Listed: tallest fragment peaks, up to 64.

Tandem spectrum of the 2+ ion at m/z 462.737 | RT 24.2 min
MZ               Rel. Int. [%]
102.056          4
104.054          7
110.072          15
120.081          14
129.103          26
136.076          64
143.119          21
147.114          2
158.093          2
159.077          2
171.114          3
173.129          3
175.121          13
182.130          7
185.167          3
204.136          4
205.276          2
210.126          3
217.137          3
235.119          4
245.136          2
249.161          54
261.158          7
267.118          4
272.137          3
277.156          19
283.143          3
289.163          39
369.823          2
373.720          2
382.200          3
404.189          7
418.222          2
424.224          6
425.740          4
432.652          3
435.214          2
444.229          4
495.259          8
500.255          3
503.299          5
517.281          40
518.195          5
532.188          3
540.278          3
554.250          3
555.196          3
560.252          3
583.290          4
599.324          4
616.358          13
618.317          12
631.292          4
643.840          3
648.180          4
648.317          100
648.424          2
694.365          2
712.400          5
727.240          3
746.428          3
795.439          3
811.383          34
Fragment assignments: 648.317 = y5; 136.076 = immonium Y; 249.161 = a2; 517.281 = y4; 289.163 = y2; 811.383 = y6; 277.156 = b2; 175.121 = y1; 104.054 = immonium M; 404.189 = y3; 631.292 = y5-17; 272.137 = y2-17; 500.255 = y4-17; 158.093 = y1-17
Putative peptide: LYMLDNR
Confidence: 0.99
Alternatives: -
Mods: none; Formula: C40H65N11O12S; Theoretical neutral mass: 923.4535 Da; From protein: Hydrogenase (C3Y92_00585, A0A4P6HHI9); Protein positions: 133-139; Observed mass: 923.459 Da; Specificity: one end was not made by the enzyme

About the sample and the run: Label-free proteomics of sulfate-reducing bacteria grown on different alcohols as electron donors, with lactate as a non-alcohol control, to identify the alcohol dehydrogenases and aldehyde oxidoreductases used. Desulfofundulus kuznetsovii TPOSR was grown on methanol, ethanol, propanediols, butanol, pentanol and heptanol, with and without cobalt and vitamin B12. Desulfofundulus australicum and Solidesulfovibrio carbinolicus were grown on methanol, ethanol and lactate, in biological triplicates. Sample conditions: material: cells; genotype: wild type; treatment: electron donor: methanol; dose: 20 mM; medium: sulfate basal medium with cobalt and vitamin B12; time: mid-exponential phase. The sample was digested using trypsin. MS instrument: Orbitrap Exploris 480 | fragmentation: HCD.